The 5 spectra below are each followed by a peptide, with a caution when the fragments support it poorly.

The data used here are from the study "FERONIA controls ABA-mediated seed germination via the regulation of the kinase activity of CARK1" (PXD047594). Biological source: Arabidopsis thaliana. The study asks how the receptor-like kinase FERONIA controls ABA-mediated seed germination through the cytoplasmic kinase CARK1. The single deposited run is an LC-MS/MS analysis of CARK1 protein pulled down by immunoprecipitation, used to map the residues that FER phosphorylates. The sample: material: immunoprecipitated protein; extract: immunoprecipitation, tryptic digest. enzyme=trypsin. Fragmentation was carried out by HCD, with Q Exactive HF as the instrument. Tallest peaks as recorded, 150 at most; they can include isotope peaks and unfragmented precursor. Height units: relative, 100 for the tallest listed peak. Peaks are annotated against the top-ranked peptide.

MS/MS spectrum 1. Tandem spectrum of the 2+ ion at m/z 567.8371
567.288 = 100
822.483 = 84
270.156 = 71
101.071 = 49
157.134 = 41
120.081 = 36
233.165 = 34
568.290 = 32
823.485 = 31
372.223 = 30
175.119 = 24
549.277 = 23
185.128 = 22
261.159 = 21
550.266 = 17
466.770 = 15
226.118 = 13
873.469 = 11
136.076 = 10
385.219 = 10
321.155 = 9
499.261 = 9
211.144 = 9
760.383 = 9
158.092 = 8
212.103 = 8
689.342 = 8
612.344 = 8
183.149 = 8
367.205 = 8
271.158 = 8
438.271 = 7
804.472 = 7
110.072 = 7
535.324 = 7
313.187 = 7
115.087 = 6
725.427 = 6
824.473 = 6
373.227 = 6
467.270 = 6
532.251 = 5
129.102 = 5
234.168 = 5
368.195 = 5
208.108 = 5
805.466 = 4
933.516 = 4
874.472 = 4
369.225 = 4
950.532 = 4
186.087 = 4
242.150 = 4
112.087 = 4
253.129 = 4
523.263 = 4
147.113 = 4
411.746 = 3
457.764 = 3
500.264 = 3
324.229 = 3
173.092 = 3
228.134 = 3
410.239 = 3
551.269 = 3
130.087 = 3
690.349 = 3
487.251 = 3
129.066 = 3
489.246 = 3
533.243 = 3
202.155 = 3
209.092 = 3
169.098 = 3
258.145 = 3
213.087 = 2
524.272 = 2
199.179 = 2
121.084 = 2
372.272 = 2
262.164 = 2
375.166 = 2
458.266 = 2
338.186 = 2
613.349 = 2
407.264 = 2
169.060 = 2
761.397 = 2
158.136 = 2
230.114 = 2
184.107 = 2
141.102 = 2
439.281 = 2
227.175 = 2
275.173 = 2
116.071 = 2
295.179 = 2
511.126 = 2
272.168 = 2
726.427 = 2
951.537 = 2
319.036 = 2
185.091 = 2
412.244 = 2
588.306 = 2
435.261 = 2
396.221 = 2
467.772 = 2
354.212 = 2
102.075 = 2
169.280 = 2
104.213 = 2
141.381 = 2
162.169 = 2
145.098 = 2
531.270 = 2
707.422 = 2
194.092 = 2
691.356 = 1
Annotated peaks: y1 +R at 175.119, y2 +P at 272.168, y3 +P(ox) at 385.219, y4 +N at 499.261, y5 +L at 612.344, y6 +L at 725.427, y7 +P at 822.483, y7^2+ at 411.746, y8 +Q at 950.532, b2 +AL at 185.128, b3 +Q at 313.187, b4 +P at 410.239, y1-17 at 158.092, y3-18 at 367.205, y3-17 at 368.195, y8-17 at 933.516, b3-18 at 295.179, a2 at 157.134, int PLL at 324.229, int PLLN at 438.271, imm(Q) at 101.071, imm(R-17) at 112.087, imm(Q) isotope at 102.075, a2 isotope at 158.136, y7^2+ isotope at 412.244, y4 isotope at 500.264, y5 isotope at 613.349, y6 isotope at 726.427, y7 isotope at 823.485, y8 isotope at 951.537
Assignment: ALQPLLNP(ox)PR 0.60 / ALQPLLNPP(ox)R 0.15

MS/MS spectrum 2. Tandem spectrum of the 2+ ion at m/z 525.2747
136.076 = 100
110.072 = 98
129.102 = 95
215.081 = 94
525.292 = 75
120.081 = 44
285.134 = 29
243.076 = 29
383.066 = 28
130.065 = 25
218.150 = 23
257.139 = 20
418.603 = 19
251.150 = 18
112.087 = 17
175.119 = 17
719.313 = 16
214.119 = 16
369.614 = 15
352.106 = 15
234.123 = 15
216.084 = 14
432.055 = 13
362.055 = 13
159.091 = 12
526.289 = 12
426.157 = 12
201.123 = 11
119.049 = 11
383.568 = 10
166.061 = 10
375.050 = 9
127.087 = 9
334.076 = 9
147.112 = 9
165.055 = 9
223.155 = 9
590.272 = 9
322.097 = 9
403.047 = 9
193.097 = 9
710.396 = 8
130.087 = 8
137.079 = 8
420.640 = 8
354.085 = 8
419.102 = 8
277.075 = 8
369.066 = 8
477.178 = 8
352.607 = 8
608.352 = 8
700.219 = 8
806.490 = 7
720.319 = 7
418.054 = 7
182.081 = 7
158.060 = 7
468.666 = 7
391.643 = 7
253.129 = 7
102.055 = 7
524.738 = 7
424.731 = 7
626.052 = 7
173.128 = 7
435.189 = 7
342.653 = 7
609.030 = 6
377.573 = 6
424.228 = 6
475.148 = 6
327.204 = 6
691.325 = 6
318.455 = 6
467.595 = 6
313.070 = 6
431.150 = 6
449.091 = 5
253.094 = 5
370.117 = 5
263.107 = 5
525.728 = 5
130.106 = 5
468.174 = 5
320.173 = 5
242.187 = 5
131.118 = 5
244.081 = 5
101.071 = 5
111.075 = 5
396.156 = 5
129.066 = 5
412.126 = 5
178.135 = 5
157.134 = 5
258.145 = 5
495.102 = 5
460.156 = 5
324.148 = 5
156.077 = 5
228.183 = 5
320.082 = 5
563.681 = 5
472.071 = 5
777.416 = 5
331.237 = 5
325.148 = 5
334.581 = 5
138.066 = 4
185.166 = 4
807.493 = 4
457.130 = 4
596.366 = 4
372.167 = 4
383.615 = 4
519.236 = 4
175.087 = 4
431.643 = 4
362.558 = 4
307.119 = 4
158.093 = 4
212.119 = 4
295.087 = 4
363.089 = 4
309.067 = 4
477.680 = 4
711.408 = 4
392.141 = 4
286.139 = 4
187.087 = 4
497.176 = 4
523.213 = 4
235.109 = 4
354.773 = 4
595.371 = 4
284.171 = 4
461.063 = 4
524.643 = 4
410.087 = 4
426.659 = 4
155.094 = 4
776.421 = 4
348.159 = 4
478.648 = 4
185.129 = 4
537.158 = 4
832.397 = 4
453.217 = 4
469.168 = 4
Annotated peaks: y2 +KA at 218.150, y3 +I at 331.237, b2 +HF at 285.134, b3 +S at 372.167, b4 +F at 519.236, b5 +A at 590.272, b6 +E at 719.313, b7 +I at 832.397, y2-17 at 201.123, a2 at 257.139, a6 at 691.325, int SFAE at 435.189, int FSFA at 453.217, imm(E) at 102.055, imm(H) at 110.072, imm(F) at 120.081, imm(H) isotope at 111.075, b2 isotope at 286.139, b6 isotope at 720.319
Assignment: HFSFAEIKA 0.70

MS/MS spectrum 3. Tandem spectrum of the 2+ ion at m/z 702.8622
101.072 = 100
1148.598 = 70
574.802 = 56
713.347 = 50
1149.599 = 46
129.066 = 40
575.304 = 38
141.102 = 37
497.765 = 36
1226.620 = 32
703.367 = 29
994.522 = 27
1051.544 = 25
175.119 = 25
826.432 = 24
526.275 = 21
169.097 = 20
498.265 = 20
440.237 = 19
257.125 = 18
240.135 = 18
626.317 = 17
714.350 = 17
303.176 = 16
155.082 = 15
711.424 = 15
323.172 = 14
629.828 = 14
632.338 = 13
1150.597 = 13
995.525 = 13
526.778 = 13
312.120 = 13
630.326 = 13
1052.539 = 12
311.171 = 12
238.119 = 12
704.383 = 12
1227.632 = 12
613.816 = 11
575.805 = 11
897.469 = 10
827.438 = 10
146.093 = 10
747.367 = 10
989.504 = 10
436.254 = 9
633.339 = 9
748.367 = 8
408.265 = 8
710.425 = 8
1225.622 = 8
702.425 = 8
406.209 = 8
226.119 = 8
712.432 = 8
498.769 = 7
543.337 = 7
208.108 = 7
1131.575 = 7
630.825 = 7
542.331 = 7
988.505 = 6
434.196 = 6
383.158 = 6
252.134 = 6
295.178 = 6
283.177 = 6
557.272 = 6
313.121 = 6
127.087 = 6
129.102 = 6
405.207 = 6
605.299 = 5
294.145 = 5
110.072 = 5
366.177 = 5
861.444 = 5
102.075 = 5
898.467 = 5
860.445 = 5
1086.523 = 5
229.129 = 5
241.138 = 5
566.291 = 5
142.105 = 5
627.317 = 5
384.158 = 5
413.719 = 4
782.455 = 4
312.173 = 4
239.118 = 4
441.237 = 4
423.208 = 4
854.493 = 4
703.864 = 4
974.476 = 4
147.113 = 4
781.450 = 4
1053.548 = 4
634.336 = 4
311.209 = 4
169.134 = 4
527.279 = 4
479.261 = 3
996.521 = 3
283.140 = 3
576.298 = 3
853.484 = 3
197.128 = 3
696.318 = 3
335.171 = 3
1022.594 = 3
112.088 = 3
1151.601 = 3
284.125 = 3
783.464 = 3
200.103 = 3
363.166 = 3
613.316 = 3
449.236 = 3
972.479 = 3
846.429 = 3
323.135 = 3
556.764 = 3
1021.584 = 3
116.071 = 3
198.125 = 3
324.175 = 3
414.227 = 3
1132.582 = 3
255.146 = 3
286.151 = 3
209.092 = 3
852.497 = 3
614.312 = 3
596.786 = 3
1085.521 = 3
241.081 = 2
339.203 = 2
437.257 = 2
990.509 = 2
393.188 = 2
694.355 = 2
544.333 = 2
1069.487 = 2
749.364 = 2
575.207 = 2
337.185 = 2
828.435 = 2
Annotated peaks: y1 +R at 175.119, y2 +Q at 303.176, y3 +H at 440.237, y4 +W at 626.317, y5 +S at 713.347, y6 +L at 826.432, y6^2+ at 413.719, y7 +A at 897.469, y7^2+ at 449.236, y8 +P at 994.522, y8^2+ at 497.765, y9 +G at 1051.544, y9^2+ at 526.275, y10 +P at 1148.598, y10^2+ at 574.802, b2 +GA at 129.066, b3 +Q at 257.125, y2-17 at 286.151, y3-17 at 423.208, y5-17 at 696.318, y6-17^2+ at 405.207, y10-17 at 1131.575, y10-17^2+ at 566.291, y11-18^2+ at 629.828, b5-18 at 393.188, b11-17 at 1085.521, a2 at 101.072, a3 at 229.129, int PG-28 at 127.087, int PA-28 at 141.102, int PG at 155.082, int PA at 169.097, int QP-28 at 198.125, int AQ at 200.103, int QP at 226.119, int PGP at 252.134, int QPG at 283.140, int PGPA at 323.172, int GPAL at 339.203, int PGPAL at 436.254, imm(H) at 110.072, imm(R-17) at 112.088, a2 isotope at 102.075, int PA-28 isotope at 142.105, int PGPA isotope at 324.175, int PGPAL isotope at 437.257, y3 isotope at 441.237, y8^2+ isotope at 498.265, y8^2+ 2nd isotope at 498.769, y9^2+ isotope at 526.778, y9^2+ 2nd isotope at 527.279, y10^2+ isotope at 575.304, y10^2+ 2nd isotope at 575.805, y4 isotope at 627.317, y11-18^2+ isotope at 630.326, y11-18^2+ 2nd isotope at 630.825, y5 isotope at 714.350, y6 isotope at 827.438, y6 2nd isotope at 828.435, y7 isotope at 898.467, y8 isotope at 995.525, y8 2nd isotope at 996.521, y9 isotope at 1052.539, y9 2nd isotope at 1053.548, y10-17 isotope at 1132.582, y10 isotope at 1149.599, y10 2nd isotope at 1150.597, y10 3rd isotope at 1151.601
Assignment: GAQPGPALSWHQR 0.75

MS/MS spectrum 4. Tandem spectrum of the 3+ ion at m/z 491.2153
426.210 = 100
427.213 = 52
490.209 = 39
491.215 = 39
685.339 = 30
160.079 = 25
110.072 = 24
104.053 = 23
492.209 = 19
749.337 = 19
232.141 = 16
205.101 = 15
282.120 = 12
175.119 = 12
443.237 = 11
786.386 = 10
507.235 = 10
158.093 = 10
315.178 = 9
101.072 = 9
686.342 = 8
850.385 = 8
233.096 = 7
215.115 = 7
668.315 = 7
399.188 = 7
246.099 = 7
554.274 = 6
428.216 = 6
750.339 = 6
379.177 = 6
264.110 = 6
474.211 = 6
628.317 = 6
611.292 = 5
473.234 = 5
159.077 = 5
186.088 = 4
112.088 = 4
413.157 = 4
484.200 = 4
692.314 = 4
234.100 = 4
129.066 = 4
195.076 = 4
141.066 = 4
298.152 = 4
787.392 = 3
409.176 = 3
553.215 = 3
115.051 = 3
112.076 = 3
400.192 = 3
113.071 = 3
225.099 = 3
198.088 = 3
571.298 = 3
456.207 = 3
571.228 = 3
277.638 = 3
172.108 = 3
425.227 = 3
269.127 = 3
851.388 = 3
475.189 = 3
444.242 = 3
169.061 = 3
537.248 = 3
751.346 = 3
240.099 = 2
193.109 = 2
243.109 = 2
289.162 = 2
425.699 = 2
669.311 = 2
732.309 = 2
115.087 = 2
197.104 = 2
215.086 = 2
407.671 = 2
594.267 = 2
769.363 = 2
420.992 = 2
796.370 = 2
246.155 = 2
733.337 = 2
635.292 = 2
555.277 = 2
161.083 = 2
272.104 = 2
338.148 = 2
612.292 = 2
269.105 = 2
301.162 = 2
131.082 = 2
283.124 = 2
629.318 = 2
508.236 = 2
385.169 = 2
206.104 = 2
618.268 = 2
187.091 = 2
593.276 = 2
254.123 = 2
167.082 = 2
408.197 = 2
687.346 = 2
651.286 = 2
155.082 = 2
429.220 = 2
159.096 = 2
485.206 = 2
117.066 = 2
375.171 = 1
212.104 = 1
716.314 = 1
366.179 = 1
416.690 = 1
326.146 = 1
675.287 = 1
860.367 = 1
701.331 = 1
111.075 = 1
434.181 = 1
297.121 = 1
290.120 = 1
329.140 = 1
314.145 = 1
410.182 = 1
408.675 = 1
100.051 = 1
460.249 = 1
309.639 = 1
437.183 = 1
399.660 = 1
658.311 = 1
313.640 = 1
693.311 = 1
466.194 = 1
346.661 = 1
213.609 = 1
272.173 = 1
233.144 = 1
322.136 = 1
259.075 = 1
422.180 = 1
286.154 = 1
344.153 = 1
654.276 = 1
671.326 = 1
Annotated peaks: no assignments
Assignment: no peptide assigned

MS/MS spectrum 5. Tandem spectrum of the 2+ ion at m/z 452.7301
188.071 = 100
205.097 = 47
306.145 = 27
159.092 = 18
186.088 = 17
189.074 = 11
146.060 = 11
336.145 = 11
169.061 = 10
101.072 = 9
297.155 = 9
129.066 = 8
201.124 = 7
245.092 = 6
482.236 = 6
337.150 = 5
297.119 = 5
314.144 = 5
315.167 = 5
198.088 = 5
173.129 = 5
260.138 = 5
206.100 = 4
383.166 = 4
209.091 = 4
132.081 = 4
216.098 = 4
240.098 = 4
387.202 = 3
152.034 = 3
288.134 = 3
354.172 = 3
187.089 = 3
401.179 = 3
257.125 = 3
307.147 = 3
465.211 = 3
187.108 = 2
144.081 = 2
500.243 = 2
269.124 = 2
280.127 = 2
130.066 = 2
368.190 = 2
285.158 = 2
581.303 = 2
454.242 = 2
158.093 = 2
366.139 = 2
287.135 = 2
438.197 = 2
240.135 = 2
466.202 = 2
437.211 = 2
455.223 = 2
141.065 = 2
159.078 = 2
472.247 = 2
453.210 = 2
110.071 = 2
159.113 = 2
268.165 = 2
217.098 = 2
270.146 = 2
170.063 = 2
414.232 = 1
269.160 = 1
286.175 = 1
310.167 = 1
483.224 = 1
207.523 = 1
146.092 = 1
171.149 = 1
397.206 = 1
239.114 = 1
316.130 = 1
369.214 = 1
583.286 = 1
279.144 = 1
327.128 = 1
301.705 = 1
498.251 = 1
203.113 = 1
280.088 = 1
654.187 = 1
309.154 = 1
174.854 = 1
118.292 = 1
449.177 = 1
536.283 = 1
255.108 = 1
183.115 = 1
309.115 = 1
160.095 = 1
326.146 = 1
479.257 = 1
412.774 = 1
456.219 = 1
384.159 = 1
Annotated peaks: y1 +W at 205.097, y2 +T at 306.145, b2 +GQ at 186.088, b3 +Q at 314.144, b4 +S at 401.179, b5 +V at 500.243, y2-18 at 288.134, y3-18 at 387.202, b2-17 at 169.061, b3-17 at 297.119, b4-18 at 383.166, b5-18 at 482.236, b5-17 at 483.224, b6-18 at 581.303, a2 at 158.093, int SVV-18 at 268.165, int SVV at 286.175, int QSV-18 at 297.155, int QSV at 315.167, int QSVV at 414.232, imm(Q) at 101.072, imm(W) at 159.092, imm(W) isotope at 160.095, b2-17 isotope at 170.063, b2 isotope at 187.089, y1 isotope at 206.100, y2 isotope at 307.147
Assignment: GQQSVVTW 0.99
Theoretical neutral mass: 903.4450 Da
Bonds covered: 6 of 7